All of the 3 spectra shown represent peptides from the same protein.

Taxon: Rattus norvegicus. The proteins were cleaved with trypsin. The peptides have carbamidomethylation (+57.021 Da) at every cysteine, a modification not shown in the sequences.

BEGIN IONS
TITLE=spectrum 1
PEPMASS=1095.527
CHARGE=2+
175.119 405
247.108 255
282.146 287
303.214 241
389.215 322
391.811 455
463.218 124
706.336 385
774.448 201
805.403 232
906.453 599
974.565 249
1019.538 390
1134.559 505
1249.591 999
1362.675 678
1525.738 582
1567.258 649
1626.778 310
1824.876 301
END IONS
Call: YTTPTTYIDDITVTTDVDR (prob. 0.99)
Peak annotations:
175.119: y1
247.108: b2-H2O
389.215: y3
463.218: b4
706.336: y6
805.403: y7
906.453: y8
1019.538: y9
1134.559: y10
1249.591: y11
1362.675: y12
1525.738: y13
1626.778: y14
1824.876: y16

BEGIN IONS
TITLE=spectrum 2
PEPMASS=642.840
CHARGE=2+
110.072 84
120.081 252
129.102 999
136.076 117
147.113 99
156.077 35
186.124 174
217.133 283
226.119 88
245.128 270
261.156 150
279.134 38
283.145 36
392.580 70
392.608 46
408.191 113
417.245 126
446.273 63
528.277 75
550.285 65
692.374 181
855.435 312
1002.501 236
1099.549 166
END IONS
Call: GKPFYFQGVNK (prob. 0.99)
Peak annotations:
120.081: imm(F)
129.102: y1-H2O
136.076: imm(Y)
147.113: y1
186.124: b2
217.133: internal PF-CO
245.128: internal PF
261.156: y2
408.191: internal PFY
417.245: y4
528.277: y5-NH3
550.285: y9^2
692.374: y6
855.435: y7
1002.501: y8
1099.549: y9

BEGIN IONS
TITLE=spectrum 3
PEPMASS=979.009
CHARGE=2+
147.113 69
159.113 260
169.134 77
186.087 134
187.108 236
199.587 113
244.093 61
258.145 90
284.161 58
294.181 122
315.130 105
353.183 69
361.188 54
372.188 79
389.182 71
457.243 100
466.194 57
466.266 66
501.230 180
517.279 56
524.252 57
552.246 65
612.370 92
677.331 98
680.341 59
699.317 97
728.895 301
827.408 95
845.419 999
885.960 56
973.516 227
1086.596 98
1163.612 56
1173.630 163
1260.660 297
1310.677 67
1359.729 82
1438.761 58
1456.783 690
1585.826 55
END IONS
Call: SVANEPVSSLKPAGYYFK (prob. 0.99)
Peak annotations:
147.113: y1
159.113: a2
186.087: internal AN
187.108: b2
244.093: internal NE
258.145: b3
284.161: internal PVS
294.181: y2
315.130: internal ANE
372.188: b4
389.182: internal PAGY
457.243: y3
501.230: b5
552.246: internal PAGYY
612.370: internal PVSSLK
677.331: y5
699.317: internal PAGYYF
728.895: y13^2
845.419: y7
885.960: y16^2
973.516: y8
1086.596: y9
1173.630: y10
1260.660: y11
1359.729: y12
1438.761: y13-H2O
1456.783: y13
1585.826: y14

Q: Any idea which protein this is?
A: Beta-glucuronidase (Gusb, P06760).

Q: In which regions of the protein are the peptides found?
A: YTTPTTYIDDITVTTDVDR (220-238), GKPFYFQGVNK (336-346), SVANEPVSSLKPAGYYFK (443-460).

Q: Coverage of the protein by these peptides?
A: Of 648 residues, they cover 48 (7%).